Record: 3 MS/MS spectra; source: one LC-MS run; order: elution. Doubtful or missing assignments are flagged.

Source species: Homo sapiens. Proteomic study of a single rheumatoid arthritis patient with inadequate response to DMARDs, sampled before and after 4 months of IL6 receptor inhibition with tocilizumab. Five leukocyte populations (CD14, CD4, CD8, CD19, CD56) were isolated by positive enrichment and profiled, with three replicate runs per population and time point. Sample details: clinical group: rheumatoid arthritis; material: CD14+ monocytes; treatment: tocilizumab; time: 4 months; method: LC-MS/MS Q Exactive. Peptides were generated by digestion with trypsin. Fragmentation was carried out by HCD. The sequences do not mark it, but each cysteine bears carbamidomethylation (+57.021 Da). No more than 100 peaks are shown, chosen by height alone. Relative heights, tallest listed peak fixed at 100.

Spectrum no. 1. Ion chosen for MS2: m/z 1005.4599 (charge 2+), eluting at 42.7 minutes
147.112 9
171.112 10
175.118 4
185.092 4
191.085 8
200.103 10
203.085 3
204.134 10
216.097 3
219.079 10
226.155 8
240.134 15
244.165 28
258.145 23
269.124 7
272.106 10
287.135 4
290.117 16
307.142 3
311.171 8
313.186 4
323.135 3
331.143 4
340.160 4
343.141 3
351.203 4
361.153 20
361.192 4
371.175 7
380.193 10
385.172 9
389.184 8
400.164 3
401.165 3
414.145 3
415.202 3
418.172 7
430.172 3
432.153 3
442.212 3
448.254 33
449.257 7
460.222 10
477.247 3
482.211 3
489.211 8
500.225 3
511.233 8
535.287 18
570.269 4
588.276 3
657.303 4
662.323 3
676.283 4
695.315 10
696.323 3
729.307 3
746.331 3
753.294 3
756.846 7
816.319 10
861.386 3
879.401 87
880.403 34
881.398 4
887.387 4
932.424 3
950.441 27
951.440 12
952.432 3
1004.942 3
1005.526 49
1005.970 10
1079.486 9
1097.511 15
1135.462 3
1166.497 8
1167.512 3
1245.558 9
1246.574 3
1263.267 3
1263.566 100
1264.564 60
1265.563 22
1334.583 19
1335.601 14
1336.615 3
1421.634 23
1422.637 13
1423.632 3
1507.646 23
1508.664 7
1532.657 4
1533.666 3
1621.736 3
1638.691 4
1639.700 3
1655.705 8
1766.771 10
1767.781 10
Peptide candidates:
1. VASMAQSAPSEAPSCSPFGK selected as M+1 (fairly high, 90%)
Theoretical neutral mass: 2007.9030 Da; Bonds covered: 15 of 19; Source protein: 55 kDa erythrocyte membrane protein (MPP1, Q00013); Observed mass: 2008.905 Da (M+1 peak); Residues the ladder does not order: V1-A2, S7-A8, P9-S10, P13-S14
Peak labels:
- y12, 1263.57
- y8, 879.40
- y12 isotope, 1264.56
- y8 isotope, 880.40
- y4, 448.25
- y9, 950.44
- y14, 1421.63
- b3, 258.15
- y12 2nd isotope, 1265.56
- int(ASMA), 361.15
- y5, 535.29
- int(ASM), 290.12
- b3-H2O, 240.13
- y14 isotope, 1422.64
- y9 isotope, 951.44
- int(AQ), 200.10
- int(ASM-H2O), 272.11
- y6, 695.32
- y2, 204.13
- b2, 171.11
- int(SM), 219.08
- b5, 460.22
- int(APSE), 385.17
- y1, 147.11
- y12-H2O, 1245.56
- y10, 1079.49
- b4, 389.18
- int(SM-CO), 191.09
- y4 isotope, 449.26
- b4-H2O, 371.18
- int(SMAQ), 418.17
- int(AQS-H2O), 269.12
- y15-NH3, 1532.66
- int(MAQ), 331.14
- int(PS), 185.09
- a4, 361.19
- int(AQS), 287.14
- b7-H2O, 657.30
- y3, 351.20
- b6-H2O, 570.27
- y6 isotope, 696.32
- b5-H2O, 442.21
- y15-NH3 isotope, 1533.67
- y9-H2O, 932.42
- int(MA), 203.09
- b6, 588.28
- int(PSCS), 432.15
- y8-H2O, 861.39
- int(QS), 216.10
- y14 2nd isotope, 1423.63

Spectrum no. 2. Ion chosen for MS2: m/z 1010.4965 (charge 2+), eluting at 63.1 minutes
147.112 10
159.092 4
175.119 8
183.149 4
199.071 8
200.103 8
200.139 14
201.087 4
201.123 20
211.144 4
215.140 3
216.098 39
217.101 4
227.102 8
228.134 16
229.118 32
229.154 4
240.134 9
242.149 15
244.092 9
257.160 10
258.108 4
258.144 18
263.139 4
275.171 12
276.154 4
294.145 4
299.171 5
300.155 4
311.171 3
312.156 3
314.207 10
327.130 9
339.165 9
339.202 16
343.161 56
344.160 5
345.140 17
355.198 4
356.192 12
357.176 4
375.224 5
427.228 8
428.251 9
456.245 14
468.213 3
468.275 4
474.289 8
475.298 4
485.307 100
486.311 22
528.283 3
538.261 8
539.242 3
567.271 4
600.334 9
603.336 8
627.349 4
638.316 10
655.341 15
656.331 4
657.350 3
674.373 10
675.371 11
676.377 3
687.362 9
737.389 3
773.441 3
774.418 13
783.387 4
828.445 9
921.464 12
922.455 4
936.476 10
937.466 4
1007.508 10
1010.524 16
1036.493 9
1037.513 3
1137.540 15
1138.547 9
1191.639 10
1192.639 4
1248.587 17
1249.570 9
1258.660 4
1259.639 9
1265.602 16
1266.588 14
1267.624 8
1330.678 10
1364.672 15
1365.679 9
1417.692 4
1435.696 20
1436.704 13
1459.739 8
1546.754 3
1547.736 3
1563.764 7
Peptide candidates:
1. VENLQAVQTDFSSDPLQK selected as M+1 (medium, 80%)
2. VENLQ[Deamidated]AVQTDFSSDPLQK (very low, 10%)
Source protein: Guanine nucleotide-exchange factor SEC12 (PREB, Q9HCU5); Observed mass: 2018.978 Da (M+1 peak)
Peak labels under the best match:
- y4, 485.31
- b3, 343.16
- int(EN-CO), 216.10
- b2, 229.12
- y4 isotope, 486.31
- a2, 201.12
- y13, 1435.70
- y2-NH3, 258.14
- int(QTD), 345.14
- int(NL), 228.13
- int(PLQ), 339.20
- y11, 1265.60
- y10, 1137.54
- y12, 1364.67
- int(LQ), 242.15
- b6, 655.34
- int(NL-CO), 200.14
- b4, 456.25
- y13 isotope, 1436.70
- y2, 275.17
- y8, 921.46
- int(NLQ), 356.19
- b6-NH3, 638.32
- y1, 147.11
- y2-H2O, 257.16
- y10 isotope, 1138.55
- int(EN), 244.09
- y6, 687.36
- y9, 1036.49
- int(QTD-H2O), 327.13
- y5, 600.33
- a4, 428.25
- y12 isotope, 1365.68
- int(ENL-H2O), 339.17
- int(NLQA), 427.23
- int(QA), 200.10
- y14, 1563.76
- int(QAV), 299.17
- int(PL-CO), 183.15
- y13-H2O, 1417.69
- int(PL), 211.14
- b5-NH3, 567.27
- int(ENL), 357.18
- int(EN-CO) isotope, 217.10
- a6, 627.35
- b7-NH3, 737.39

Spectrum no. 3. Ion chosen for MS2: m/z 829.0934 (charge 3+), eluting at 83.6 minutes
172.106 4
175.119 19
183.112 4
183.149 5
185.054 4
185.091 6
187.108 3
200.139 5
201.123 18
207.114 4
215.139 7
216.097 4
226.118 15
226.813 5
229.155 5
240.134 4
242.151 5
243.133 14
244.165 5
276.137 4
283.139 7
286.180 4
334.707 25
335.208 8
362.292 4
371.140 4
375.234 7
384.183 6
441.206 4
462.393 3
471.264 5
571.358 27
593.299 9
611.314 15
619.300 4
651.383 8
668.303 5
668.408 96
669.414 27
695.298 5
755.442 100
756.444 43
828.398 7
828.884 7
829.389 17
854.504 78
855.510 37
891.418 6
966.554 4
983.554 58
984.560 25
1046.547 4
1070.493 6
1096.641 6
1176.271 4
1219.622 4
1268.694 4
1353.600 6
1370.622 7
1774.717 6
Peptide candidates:
1. GPQTGGISGLDSFGNLEVSPPVTVR selected as M+1 (medium, 70%)
2. GPQTGGISGLDSFGN[Deamidated]LEVSPPVTVR (very low, 15%)
Source protein: Protein-arginine deiminase type-4 (PADI4, Q9UM07); Observed mass: 2484.258 Da (M+1 peak)
Peak labels under the best match:
- y7, 755.44
- y6, 668.41
- y8, 854.50
- y9, 983.55
- y7 isotope, 756.44
- y8 isotope, 855.51
- y6 isotope, 669.41
- y5, 571.36
- y6(2+), 334.71
- y9 isotope, 984.56
- y1, 175.12
- int(IS), 201.12
- int(PQ), 226.12
- b7, 611.31
- int(LE), 243.13
- b7-H2O, 593.30
- y6-NH3, 651.38
- y6(2+) isotope, 335.21
- b15-H2O, 1370.62
- b3, 283.14
- int(LE-CO), 215.14
- y3, 375.23
- b4, 384.18
- y10, 1096.64
- int(SP), 185.09
- b12, 1070.49
- int(TGG), 216.10
- b5, 441.21
- y5(2+), 286.18
- int(IS-H2O), 183.11
- int(VS), 187.11